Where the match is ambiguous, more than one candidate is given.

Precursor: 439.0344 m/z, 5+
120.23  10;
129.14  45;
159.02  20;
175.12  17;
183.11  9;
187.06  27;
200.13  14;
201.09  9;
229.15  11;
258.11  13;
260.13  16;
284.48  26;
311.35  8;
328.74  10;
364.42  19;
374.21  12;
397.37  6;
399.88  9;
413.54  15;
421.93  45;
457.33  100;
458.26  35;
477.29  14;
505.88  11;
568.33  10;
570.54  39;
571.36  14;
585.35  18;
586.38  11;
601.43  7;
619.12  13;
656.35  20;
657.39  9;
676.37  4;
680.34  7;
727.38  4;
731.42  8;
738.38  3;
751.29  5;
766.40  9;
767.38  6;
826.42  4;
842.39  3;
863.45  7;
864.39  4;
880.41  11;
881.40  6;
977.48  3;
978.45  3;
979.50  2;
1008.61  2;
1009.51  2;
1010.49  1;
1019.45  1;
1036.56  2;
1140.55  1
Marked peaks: 175.12 is y1 | 457.33 is y4 | 229.15 is y4++ | 585.35 is y5 | 656.35 is y6 | 328.74 is y6++ | 727.38 is y7 | 364.42 is y7++ | 842.39 is y8 | 421.93 is y8++ | 260.13 is b2 | 374.21 is b3 | 826.42 is b7 | 505.88 is b9++ | 570.54 is b10++ | 619.12 is b11++ | 568.33 is y5-NH3 | 120.23 is imm F | 458.26 is y4 isotope | 657.39 is y6 isotope
Suggested sequence: MKNPFAHLAEPLDAAQPGKR - confident
Mods: none; Formula: C97H155N29O27S; Calculated mass: 2190.1368 Da; Mass error: -0.5 ppm; Matched intensity: 55%; Backbone bonds with an ion: 12 of 19; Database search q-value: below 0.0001; Protein match: Cytoplasmic aconitate hydratase (Aco1, P28271); Residues: 1-20; Organism: Mus musculus; Observed mass: 2190.136 Da; Order taken from the database: M1-K2, P4-H7, L8-A9, P17-K19

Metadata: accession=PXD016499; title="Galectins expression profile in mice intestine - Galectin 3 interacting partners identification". The sample derives from Mus musculus. Conditions of this sample: strain: C57BL/6; material: jejunum enterocytes. Peptides were produced with trypsin as the protease. Precursors were fragmented using HCD. Low-resolution MS/MS; allow 0.5 m/z on fragment masses.